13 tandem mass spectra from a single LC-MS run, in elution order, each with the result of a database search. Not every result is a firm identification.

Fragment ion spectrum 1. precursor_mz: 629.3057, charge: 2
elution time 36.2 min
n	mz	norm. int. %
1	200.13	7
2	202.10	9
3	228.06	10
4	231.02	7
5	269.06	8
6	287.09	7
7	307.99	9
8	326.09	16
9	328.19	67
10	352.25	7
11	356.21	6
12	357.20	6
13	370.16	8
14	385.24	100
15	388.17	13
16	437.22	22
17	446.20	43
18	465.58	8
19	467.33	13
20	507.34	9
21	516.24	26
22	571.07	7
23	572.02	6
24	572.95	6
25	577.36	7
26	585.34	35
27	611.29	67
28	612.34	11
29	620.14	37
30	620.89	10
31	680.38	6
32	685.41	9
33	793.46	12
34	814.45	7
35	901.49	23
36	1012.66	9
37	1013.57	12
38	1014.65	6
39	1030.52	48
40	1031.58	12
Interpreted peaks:
356.21  y3 +NSK[+8.0142]
685.41  y6 +SEI
814.45  y7 +E
901.49  y8 +S
1030.52  y9 +E
516.24  y9^2
228.06  b2 +NI
1013.57  y9-NH3
200.13  a2
620.14  precursor-H2O^2
1014.65  y9-NH3 13C
1031.58  y9 13C
First choice: NIESESEINSK[+8.0142]
Confidence: 99%
Lower-ranked matches: none

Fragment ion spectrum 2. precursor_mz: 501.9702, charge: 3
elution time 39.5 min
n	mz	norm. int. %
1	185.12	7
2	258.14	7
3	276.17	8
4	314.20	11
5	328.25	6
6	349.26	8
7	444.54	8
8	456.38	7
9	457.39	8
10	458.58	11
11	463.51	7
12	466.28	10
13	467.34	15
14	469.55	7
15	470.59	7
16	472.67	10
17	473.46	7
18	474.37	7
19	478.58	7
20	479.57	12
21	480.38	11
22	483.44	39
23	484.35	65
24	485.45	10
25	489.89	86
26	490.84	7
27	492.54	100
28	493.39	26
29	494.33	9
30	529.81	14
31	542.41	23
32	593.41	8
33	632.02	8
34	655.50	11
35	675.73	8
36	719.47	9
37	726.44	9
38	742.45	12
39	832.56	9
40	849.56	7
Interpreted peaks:
349.26  y3 +PPK[+8.0142]
542.41  y5 +GK[+8.0142]
655.50  y6 +I
632.02  y11^2
492.54  b4
849.56  b7 +DEL
675.73  b12^2
467.34  y4-H2O
474.37  b4-H2O
493.39  b4 13C
First choice: QINK[+8.0142]DELIGK[+8.0142]PPK[+8.0142]
Confidence: 99%
Lower-ranked matches: none

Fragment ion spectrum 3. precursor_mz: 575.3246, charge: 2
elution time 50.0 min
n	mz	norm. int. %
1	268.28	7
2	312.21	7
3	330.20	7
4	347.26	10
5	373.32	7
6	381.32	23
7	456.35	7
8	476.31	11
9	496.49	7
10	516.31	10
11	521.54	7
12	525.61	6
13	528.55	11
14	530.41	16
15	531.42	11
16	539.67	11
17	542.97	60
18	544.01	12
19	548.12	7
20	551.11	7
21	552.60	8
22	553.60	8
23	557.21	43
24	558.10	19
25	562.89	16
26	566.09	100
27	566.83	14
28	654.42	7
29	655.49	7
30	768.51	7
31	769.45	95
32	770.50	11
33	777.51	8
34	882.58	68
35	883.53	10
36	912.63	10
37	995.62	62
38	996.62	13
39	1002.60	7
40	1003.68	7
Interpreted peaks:
268.28  y2 +IK[+8.0142]
381.32  y3 +L
496.49  y4 +D
654.42  b5
769.45  b6 +D
882.58  b7 +L
995.62  b8 +I
566.09  precursor-H2O^2
770.50  b6 13C
883.53  b7 13C
996.62  b8 13C
First choice: R[+10.0083]MEQVDLIK[+8.0142]
Confidence: 95%
Lower-ranked matches: none

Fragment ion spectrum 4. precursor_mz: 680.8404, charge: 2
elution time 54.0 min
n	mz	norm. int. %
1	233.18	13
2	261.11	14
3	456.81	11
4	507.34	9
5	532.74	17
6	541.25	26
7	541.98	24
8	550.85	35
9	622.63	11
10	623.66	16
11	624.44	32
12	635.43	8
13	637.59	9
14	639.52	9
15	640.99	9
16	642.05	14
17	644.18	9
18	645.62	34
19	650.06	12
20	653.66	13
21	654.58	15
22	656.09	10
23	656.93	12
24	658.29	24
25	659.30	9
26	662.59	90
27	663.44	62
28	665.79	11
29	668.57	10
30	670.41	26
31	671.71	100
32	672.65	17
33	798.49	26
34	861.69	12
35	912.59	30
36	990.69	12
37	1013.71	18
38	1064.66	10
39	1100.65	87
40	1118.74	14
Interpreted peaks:
541.25  y4
670.41  y5 +E
798.49  y6 +Q
912.59  y7 +N
456.81  y7^2
1013.71  y8 +T
507.34  y8^2
1100.65  y9 +S
550.85  y9^2
624.44  y10^2 +F
261.11  b2 +IF
233.18  a2
671.71  precursor-H2O^2
First choice: IFSTNQENELR[+10.0083]
Confidence: 99%
Lower-ranked matches: none

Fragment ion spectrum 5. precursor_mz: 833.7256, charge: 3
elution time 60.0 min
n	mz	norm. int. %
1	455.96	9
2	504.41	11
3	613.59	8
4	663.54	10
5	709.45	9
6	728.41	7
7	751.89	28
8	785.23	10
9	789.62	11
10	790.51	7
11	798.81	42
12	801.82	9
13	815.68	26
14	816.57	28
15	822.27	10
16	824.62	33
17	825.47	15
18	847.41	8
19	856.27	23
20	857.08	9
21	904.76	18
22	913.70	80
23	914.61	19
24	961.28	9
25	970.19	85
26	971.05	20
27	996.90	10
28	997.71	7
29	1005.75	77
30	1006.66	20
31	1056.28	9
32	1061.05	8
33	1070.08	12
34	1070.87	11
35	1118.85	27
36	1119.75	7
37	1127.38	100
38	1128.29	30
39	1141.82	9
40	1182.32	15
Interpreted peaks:
504.41  y5
455.96  y8^2 +DYK
613.59  y11^2 +SVE
798.81  y14^2 +NEQ
856.27  y15^2 +N
913.70  y16^2 +D
970.19  y17^2 +L
1005.75  y18^2 +A
1070.08  y19^2 +E
1127.38  y20^2 +N
751.89  y20^3
1056.28  b18^2
1061.05  y19-H2O^2
First choice: FVNEALDNNEQSVEDYKN[+0.9840]GKGK
Confidence: 70%
Lower-ranked matches: none

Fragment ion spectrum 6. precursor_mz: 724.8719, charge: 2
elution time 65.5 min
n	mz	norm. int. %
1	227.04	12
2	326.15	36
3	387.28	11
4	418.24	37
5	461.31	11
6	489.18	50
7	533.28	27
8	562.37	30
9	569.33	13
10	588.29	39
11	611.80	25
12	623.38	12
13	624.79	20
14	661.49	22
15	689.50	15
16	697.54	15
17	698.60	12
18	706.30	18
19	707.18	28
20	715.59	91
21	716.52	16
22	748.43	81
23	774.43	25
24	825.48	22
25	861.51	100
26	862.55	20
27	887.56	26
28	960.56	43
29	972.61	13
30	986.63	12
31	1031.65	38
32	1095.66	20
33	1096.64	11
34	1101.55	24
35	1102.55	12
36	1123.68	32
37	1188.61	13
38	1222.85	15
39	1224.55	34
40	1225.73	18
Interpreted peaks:
418.24  y4
533.28  y5 +D
661.49  y6 +K
748.43  y7 +S
861.51  y8 +L
960.56  y9 +V
1123.68  y10 +Y
562.37  y10^2
1222.85  y11 +V
611.80  y11^2
227.04  b2 +[+26.0157]-AE
326.15  b3 +V
489.18  b4 +Y
588.29  b5 +V
1031.65  b9
461.31  a4
715.59  precursor-H2O^2
862.55  y8 13C
First choice: [+26.0157]-AEVYVLSKDEGGR
Confidence: 85%
Lower-ranked matches: none

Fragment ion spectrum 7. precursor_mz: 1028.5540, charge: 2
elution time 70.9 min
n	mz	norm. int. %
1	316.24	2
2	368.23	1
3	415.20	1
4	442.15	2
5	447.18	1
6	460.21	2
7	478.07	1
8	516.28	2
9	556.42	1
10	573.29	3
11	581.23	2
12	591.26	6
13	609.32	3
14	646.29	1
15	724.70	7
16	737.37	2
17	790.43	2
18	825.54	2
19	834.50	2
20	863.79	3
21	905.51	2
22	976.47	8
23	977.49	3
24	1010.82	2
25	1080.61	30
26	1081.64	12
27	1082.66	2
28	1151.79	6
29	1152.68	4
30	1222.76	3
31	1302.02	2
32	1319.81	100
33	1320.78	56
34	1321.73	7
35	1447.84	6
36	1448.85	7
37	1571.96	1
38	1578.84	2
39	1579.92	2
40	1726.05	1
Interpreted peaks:
556.42  y6
825.54  y9 +GVI
1080.61  y12 +PGT
1151.79  y13 +A
1222.76  y14 +A
1319.81  y15 +P
1447.84  y16 +K
724.70  y16^2
1578.84  y17 +M
863.79  y18^2 +F
609.32  b6
737.37  b7 +K
905.51  b9 +PA
976.47  b10 +A
460.21  b5-H2O
591.26  b6-H2O
977.49  b10 13C
1081.64  y12 13C
1152.68  y13 13C
1320.78  y15 13C
1579.92  y17 13C
First choice: SGSVFMKPAAPGTGVIAGGPVR
Confidence: 90%
Lower-ranked matches: none
Specificity: one end was not made by the enzyme

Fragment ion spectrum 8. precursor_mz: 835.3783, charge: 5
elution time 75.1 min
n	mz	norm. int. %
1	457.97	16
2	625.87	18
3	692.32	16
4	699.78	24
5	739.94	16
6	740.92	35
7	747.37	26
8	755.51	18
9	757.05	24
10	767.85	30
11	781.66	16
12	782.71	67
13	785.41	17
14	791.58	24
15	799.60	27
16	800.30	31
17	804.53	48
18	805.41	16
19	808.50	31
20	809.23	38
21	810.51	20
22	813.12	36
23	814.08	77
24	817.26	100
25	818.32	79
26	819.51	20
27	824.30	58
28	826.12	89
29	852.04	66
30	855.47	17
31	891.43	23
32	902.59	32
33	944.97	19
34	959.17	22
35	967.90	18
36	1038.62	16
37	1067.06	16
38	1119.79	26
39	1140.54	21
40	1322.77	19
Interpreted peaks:
767.85  y13^2
852.04  y15^2 +PA
902.59  y16^2 +T
967.90  y17^2 +M
817.26  y22^3
699.78  b11^2
814.08  b13^2 +EV
1119.79  b19^2
824.30  b21^3 +MT
1067.06  y19-H2O^2
1322.77  y11 or y24^2
First choice: FKTTDYEKQEQEVPGLQSEMTPAPDC[+57.0215]GETSYQGHQR at M+1
Confidence: 55%
Lower-ranked matches: none

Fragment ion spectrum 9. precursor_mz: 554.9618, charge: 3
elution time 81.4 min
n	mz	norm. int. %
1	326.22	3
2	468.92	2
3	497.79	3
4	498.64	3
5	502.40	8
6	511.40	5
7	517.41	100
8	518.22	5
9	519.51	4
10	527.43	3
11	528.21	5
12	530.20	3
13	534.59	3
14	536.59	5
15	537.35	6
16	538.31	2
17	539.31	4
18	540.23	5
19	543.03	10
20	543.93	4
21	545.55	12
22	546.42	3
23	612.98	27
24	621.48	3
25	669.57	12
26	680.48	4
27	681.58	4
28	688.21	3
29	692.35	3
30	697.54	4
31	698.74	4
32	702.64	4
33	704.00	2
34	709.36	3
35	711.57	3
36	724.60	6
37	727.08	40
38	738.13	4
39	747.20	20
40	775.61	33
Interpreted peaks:
545.55  y5
612.98  y11^2
669.57  y12^2 +I
727.08  y13^2 +D
775.61  y14^2 +P
517.41  y14^3
326.22  b3 +LPD
546.42  y5 13C
First choice: LPDIGEGIH[+57.0215]EGEIVK
Confidence: 45%
Lower-ranked matches: LPDIGEGIHE[+57.0215]GEIVK 15%; LPDIGEGIHEGE[+57.0215]IVK 5%; LPDIGE[+57.0215]GIHEGEIVK 5%

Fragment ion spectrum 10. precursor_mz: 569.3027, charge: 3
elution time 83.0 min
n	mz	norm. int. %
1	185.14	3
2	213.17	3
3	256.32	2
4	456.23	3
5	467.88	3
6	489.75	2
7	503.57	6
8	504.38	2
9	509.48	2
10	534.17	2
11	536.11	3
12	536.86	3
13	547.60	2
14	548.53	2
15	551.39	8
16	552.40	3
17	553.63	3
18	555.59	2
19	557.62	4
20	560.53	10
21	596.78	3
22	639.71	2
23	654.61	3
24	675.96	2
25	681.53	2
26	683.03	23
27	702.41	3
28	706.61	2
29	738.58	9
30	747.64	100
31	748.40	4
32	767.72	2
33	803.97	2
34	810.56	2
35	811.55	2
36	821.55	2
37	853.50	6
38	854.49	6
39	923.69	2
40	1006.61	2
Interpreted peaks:
596.78  y11^2
654.61  y12^2 +N[+0.9840]
683.03  y13^2 +G
747.64  y14^2 +E
213.17  b2 +VI
509.48  b10^2
702.41  b14^2
738.58  y14-H2O^2
185.14  a2
First choice: VIEGN[+0.9840]SGLFVAMPSKR
Confidence: 85%
Lower-ranked matches: none

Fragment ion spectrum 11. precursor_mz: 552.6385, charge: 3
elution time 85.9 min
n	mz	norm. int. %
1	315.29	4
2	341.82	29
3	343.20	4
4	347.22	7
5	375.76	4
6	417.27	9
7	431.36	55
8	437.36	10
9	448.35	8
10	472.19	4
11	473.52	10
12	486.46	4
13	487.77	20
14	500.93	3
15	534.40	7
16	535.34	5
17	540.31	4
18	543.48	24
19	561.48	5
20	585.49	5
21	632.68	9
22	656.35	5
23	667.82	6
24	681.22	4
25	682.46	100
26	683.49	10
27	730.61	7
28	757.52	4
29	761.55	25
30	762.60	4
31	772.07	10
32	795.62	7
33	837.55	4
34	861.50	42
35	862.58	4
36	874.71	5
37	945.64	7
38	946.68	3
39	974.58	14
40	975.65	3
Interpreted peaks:
486.46  y4
585.49  y5 +V
682.46  y6 +P
341.82  y6^2
795.62  y7 +I
730.61  y12^2
861.50  b7
431.36  b7^2
974.58  b8 +I
683.49  y6 13C
862.58  b7 13C
975.65  b8 13C
First choice: [+26.0157]-LGVNHWQIPVNQPK
Confidence: 30%
Lower-ranked matches: none

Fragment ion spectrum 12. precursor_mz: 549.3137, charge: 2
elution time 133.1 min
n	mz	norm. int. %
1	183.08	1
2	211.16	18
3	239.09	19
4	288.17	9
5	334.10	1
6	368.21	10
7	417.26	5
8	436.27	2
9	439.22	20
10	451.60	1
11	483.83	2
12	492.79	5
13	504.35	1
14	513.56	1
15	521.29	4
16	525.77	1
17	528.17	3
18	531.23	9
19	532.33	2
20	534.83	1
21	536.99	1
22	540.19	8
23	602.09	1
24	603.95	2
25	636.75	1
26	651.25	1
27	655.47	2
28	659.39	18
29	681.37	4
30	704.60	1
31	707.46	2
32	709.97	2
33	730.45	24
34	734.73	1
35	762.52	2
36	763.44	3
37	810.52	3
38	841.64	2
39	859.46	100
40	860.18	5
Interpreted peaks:
288.17  y2 +LR
417.26  y3 +E
659.39  y5 +LE
730.45  y6 +A
859.46  y7 +E
239.09  b2 +[+26.0157]-IV
368.21  b3 +E
439.22  b4 +A
681.37  b6 +LE
810.52  b7 +E
528.17  y4-H2O
211.16  a2
540.19  precursor-H2O^2
First choice: [+26.0157]-IVEALEELR
Confidence: 65%
Lower-ranked matches: none

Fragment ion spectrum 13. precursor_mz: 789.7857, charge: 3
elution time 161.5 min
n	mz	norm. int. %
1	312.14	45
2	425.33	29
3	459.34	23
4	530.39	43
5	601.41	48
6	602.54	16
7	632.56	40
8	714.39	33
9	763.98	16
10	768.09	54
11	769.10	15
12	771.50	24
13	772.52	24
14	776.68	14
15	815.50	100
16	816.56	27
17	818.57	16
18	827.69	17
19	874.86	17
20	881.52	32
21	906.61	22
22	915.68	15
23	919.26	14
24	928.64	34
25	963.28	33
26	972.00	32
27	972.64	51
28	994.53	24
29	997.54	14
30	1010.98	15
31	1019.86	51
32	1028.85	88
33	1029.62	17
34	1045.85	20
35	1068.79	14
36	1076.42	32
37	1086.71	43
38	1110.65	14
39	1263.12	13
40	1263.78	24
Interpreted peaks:
459.34  y4
530.39  y5 +A
601.41  y6 +A
714.39  y7 +L
815.50  y8 +T
928.64  y9 +I
1029.62  y10 +T
1086.71  y11 +G
915.68  y18^2
972.00  y19^2 +I
1028.85  y20^2 +I
312.14  b3 +[+26.0157]-TAI
425.33  b4 +I
881.52  b8
994.53  b9 +I
827.69  b16^2
906.61  y18-H2O^2
1263.78  b12-H2O
632.56  b12-H2O^2
768.09  b15-H2O^2
818.57  b16-H2O^2
1045.85  b21-H2O^2
602.54  y6 13C
816.56  y8 13C
First choice: [+26.0157]-TAIIIDDIIDTAGTITLAAQALK
Confidence: 85%
Lower-ranked matches: none

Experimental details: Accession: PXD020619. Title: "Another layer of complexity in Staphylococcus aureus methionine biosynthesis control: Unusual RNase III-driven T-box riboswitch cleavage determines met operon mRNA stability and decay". The sample comes from Staphylococcus aureus subsp. aureus str. Newman. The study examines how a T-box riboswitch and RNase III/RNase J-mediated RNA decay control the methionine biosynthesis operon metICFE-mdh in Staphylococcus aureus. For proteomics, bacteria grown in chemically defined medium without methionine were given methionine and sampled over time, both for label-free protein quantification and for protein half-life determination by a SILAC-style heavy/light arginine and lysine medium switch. The proteins had been digested by trypsin. The peptide ions were fragmented by CID. Fragments were measured at unit resolution, so match them within 0.5 m/z.